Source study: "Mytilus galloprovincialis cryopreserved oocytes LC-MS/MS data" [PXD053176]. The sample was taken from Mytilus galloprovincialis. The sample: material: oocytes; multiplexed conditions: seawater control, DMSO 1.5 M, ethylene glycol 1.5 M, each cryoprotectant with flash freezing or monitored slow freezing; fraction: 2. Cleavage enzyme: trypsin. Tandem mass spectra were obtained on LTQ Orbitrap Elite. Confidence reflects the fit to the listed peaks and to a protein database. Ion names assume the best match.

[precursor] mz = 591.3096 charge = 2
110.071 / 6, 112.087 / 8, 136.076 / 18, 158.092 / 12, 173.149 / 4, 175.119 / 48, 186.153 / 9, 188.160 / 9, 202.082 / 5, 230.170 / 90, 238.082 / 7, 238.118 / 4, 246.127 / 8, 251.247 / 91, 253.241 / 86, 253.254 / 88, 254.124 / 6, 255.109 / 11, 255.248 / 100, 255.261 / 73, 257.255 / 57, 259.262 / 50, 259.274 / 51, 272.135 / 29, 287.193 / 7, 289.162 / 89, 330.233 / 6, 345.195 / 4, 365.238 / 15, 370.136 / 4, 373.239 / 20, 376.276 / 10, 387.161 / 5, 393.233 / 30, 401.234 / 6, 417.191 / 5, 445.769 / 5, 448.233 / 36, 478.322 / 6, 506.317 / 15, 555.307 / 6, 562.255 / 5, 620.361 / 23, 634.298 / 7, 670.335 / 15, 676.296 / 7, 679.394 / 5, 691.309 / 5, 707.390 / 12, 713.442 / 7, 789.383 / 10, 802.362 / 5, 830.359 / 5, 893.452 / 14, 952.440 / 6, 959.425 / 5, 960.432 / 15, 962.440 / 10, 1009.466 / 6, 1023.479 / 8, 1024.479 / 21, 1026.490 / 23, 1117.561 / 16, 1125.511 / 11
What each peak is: immonium R-NH3 112.087 | immonium Y 136.076 | y1-NH3 158.092 | y1 175.119 | whole tag 230.170 | y4 2+ 238.118 | y2-NH3 272.135 | y2 289.162 | a1 365.238 | y3-NH3 387.161 | b1 393.233 | a2 478.322 | b2 506.317 | y5 562.255 | b3 620.361 | y6 676.296 | a4 679.394 | b4 707.390 | y7 789.383 | b6 893.452
Peptide call: (tmt)-YLNSAN(deam)NR
Confidence in the match: very strong, 99%
Chemical formula: C47[13C]4H81N14[15N]O17; Theoretical neutral mass: 1180.6039 Da; Precursor error: +0.6 ppm; Matched intensity: 32%; Protein: Uncharacterized protein (MGAL_10B021717, A0A8B6FP69); Species: Mytilus galloprovincialis; Stretches of unproven order: A5-N6